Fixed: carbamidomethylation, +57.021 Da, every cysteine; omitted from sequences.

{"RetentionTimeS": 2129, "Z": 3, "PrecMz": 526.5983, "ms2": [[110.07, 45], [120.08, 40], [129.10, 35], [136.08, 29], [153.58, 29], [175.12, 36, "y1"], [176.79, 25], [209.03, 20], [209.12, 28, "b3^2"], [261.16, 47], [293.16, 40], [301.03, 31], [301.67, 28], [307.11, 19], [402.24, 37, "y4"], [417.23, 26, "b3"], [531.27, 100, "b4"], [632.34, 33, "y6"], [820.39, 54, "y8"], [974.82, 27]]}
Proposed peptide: RLM[Oxidation]NVQGMTEGGLR (prob. 0.90)
Modifications: oxidation on M3
Elemental formula: C63H112N22O21S2
Theoretical neutral mass: 1576.7814 Da
Cleavages seen: 6 of 13
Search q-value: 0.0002
Species: Nitrospira moscoviensis
Observed mass: 1576.773 Da

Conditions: Derived from Nitrospira moscoviensis. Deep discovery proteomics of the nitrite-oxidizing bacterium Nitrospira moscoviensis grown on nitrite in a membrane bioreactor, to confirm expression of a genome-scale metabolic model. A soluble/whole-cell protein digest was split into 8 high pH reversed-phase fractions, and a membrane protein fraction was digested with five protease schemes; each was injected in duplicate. Sample details: run type: fraction series; strain: M-1; genome: NZ_CP011801.1; material: cells; medium: NOB mineral salts medium with nitrite; setting: membrane bioreactor, steady state; extract: soluble protein fraction, high pH reversed-phase fractionated; fraction: high pH fraction 6. Proteolytic enzyme: trypsin. Mass spectrometer: Q Exactive.